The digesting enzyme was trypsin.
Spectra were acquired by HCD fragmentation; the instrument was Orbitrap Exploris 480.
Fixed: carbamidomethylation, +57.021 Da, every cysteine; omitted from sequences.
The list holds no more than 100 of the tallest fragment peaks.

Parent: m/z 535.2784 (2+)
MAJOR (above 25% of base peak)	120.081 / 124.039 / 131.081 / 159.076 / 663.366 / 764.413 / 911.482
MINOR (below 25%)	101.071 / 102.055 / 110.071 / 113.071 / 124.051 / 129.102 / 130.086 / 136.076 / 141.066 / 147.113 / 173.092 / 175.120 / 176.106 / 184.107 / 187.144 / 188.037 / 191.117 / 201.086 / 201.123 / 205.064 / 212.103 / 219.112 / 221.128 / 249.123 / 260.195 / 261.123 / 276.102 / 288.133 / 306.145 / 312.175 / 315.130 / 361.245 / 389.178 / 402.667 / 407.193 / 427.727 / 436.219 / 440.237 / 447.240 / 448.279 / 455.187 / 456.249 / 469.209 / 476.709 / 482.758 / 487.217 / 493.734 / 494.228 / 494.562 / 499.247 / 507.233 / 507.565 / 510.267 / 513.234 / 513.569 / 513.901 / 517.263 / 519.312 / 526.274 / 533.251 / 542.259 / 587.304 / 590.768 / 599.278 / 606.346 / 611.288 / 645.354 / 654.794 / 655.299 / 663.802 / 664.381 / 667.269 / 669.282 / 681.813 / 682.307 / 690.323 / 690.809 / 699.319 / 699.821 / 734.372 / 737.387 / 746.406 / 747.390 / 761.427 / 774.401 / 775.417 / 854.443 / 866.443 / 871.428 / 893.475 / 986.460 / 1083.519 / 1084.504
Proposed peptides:
- SAFTGSASTIK 99%
Chemical formula: C46H76N12O17
Error: -2.7 ppm
Share of listed intensity explained: 54%
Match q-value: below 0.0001
Interpreted peaks: 120.08 = imm(F) | 129.10 = y(1)-18 | 130.09 = y(1)-17 | 131.08 = a(2) | 141.07 = b(2)-18 | 147.11 = y(1) | 159.08 = b(2) | 191.12 = AF-28 internal | 219.11 = AF internal | 221.13 = FT-28 internal | 249.12 = FT internal | 260.20 = y(2) | 288.13 = b(3)-18 | 306.15 = b(3) | 361.25 = y(3) | 389.18 = b(4)-18 | 407.19 = b(4) | 447.24 = y(9)-18^2 | 448.28 = y(4) | 456.25 = y(9)^2 | 482.76 = y(10)-18^2 | 519.31 = y(5) | 526.27 = precursor-18^2 | 606.35 = y(6) | 645.35 = y(7)-18 | 663.37 = y(7) | 746.41 = y(8)-18 | 747.39 = y(8)-17 | 764.41 = y(8) | 893.48 = y(9)-18 | 911.48 = y(9)
Probably co-isolated: GM(+15.99)AENPDHFFQHR, charge 3, m/z 534.57; its peaks: 175.12 = y(1) | 205.06 = b(2) | 276.10 = b(3) | 312.18 = y(2) | 440.24 = y(3) | 587.30 = y(4) | 734.37 = y(5) | 871.43 = y(6) | 986.46 = y(7)